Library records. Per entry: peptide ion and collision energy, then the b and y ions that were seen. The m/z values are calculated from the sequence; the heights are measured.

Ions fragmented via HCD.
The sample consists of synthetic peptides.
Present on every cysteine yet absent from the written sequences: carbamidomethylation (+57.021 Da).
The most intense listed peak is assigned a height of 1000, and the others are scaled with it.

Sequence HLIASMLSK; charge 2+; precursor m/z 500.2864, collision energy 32
(147.113 m/z, 230) y1+;
(234.145 m/z, 450) y2+;
(251.150 m/z, 1000) b2+;
(347.229 m/z, 190) y3+;
(364.234 m/z, 150) b3+;
(427.234 m/z, 30) b8++;
(435.271 m/z, 90) b4+;
(478.269 m/z, 60) y4+;
(522.303 m/z, 140) b5+;
(565.301 m/z, 140) y5+;
(636.339 m/z, 330) y6+;
(653.344 m/z, 280) b6+;
(749.423 m/z, 860) y7+;
(766.428 m/z, 110) b7+;
(853.460 m/z, 30) b8+;
(862.507 m/z, 350) y8+

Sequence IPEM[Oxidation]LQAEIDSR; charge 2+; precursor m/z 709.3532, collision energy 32
(175.119 m/z, 100) y1+;
(211.144 m/z, 100) b2+;
(262.151 m/z, 840) y2+;
(340.187 m/z, 60) b3+;
(377.178 m/z, 100) y3+;
(487.222 m/z, 150) b4+;
(490.262 m/z, 110) y4+;
(539.763 m/z, 30) y9++;
(600.306 m/z, 40) b5+;
(619.305 m/z, 170) y5+;
(652.811 m/z, 1000) y11++;
(690.342 m/z, 370) y6+;
(728.365 m/z, 30) b6+;
(799.402 m/z, 30) b7+;
(818.400 m/z, 360) y7+;
(928.444 m/z, 50) b8+;
(931.484 m/z, 300) y8+;
(1078.520 m/z, 140) y9+;
(1156.555 m/z, 80) b10+;
(1207.562 m/z, 140) y10+;
(1304.615 m/z, 50) y11+

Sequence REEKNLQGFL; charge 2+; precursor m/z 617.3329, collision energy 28
(132.102 m/z, 160) y1+;
(279.170 m/z, 427) y2+;
(286.151 m/z, 173) b2+;
(329.169 m/z, 80) b5++;
(336.192 m/z, 80) y3+;
(385.711 m/z, 200) b6++;
(415.194 m/z, 413) b3+;
(449.741 m/z, 560) b7++;
(464.250 m/z, 293) y4+;
(478.251 m/z, 373) b8++;
(551.786 m/z, 1000) b9++;
(577.334 m/z, 67) y5+;
(657.331 m/z, 413) b5+;
(691.377 m/z, 40) y6+;
(770.416 m/z, 626) b6+;
(819.472 m/z, 27) y7+;
(898.474 m/z, 907) b7+;
(955.496 m/z, 427) b8+;
(1077.557 m/z, 27) y9+;
(1102.564 m/z, 67) b9+

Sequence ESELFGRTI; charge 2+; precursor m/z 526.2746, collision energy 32
(132.102 m/z, 60) y1+;
(217.082 m/z, 80) b2+;
(233.150 m/z, 30) y2+;
(297.174 m/z, 50) y5++;
(346.124 m/z, 100) b3+;
(353.716 m/z, 10) y6++;
(389.251 m/z, 30) y3+;
(446.272 m/z, 680) y4+;
(593.341 m/z, 1000) y5+;
(706.425 m/z, 410) y6+;
(835.467 m/z, 160) y7+;
(922.499 m/z, 50) y8+

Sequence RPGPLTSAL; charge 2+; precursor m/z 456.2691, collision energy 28
(132.102 m/z, 810) y1+;
(203.139 m/z, 460) y2+;
(204.621 m/z, 40) b4++;
(254.161 m/z, 310) b2+;
(261.163 m/z, 80) b5++;
(290.171 m/z, 80) y3+;
(311.183 m/z, 30) b3+;
(311.687 m/z, 70) b6++;
(355.203 m/z, 130) b7++;
(390.722 m/z, 120) b8++;
(391.219 m/z, 70) y4+;
(408.235 m/z, 10) b4+;
(521.319 m/z, 290) b5+;
(622.367 m/z, 360) b6+;
(658.377 m/z, 10) y7+;
(709.399 m/z, 710) b7+;
(780.436 m/z, 1000) b8+

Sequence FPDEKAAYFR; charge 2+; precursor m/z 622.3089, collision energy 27
(175.119 m/z, 50) y1+;
(245.128 m/z, 80) b2+;
(322.187 m/z, 30) y2+;
(360.155 m/z, 100) b3+;
(378.214 m/z, 20) y6++;
(442.735 m/z, 80) y7++;
(485.251 m/z, 50) y3+;
(489.198 m/z, 80) b4+;
(500.248 m/z, 250) y8++;
(548.775 m/z, 1000) y9++;
(556.288 m/z, 110) y4+;
(617.293 m/z, 80) b5+;
(627.325 m/z, 280) y5+;
(688.330 m/z, 30) b6+;
(755.420 m/z, 150) y6+;
(759.367 m/z, 10) b7+;
(884.462 m/z, 150) y7+;
(922.430 m/z, 10) b8+;
(999.489 m/z, 240) y8+;
(1069.499 m/z, 20) b9+;
(1096.542 m/z, 50) y9+

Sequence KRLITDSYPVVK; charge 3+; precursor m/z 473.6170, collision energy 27
(147.113 m/z, 260) y1+;
(221.655 m/z, 230) y4++;
(246.181 m/z, 280) y2+;
(256.189 m/z, 60) b4++;
(285.203 m/z, 10) b2+;
(303.186 m/z, 40) y5++;
(306.713 m/z, 50) b5++;
(345.250 m/z, 60) y3+;
(346.703 m/z, 60) y6++;
(364.227 m/z, 210) b6++;
(398.287 m/z, 30) b3+;
(404.216 m/z, 10) y7++;
(407.743 m/z, 80) b7++;
(442.302 m/z, 1000) y4+;
(454.740 m/z, 30) y8++;
(489.274 m/z, 190) b8++;
(511.371 m/z, 110) b4+;
(537.801 m/z, 150) b9++;
(587.335 m/z, 150) b10++;
(605.366 m/z, 150) y5+;
(612.419 m/z, 40) b5+;
(636.869 m/z, 40) b11++;
(645.874 m/z, 30) y11++;
(692.398 m/z, 260) y6+;
(727.446 m/z, 70) b6+;
(807.425 m/z, 210) y7+;
(814.478 m/z, 90) b7+;
(908.472 m/z, 80) y8+;
(977.541 m/z, 80) b8+;
(1173.663 m/z, 20) b10+

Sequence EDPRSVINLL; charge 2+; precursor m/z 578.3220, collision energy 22
(132.102 m/z, 320) y1+;
(245.077 m/z, 70) b2+;
(245.186 m/z, 520) y2+;
(359.229 m/z, 60) y3+;
(456.233 m/z, 600) b8++;
(456.287 m/z, 120) y8++;
(472.313 m/z, 40) y4+;
(512.775 m/z, 930) b9++;
(684.331 m/z, 140) b6+;
(797.415 m/z, 250) b7+;
(911.458 m/z, 1000) b8+;
(1024.542 m/z, 270) b9+

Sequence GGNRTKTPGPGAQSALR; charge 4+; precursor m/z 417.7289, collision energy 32
(175.119 m/z, 360) y1+;
(180.124 m/z, 10) y3++;
(223.640 m/z, 20) y4++;
(287.669 m/z, 10) y5++;
(288.203 m/z, 330) y2+;
(341.849 m/z, 10) b11+++;
(359.240 m/z, 340) y3+;
(365.528 m/z, 50) b12+++;
(400.225 m/z, 70) y8++;
(435.233 m/z, 90) b9++;
(446.272 m/z, 1000) y4+;
(477.262 m/z, 100) y10++;
(486.242 m/z, 60) b5+;
(498.599 m/z, 100) b16+++;
(512.270 m/z, 120) b11++;
(547.789 m/z, 330) b12++;
(574.331 m/z, 160) y5+;
(611.818 m/z, 80) b13++;
(614.337 m/z, 120) b6+;
(645.368 m/z, 20) y6+;
(655.334 m/z, 10) b14++;
(702.389 m/z, 50) y7+;
(715.385 m/z, 50) b7+;
(799.442 m/z, 20) y8+;
(856.464 m/z, 20) y9+;
(869.459 m/z, 20) b9+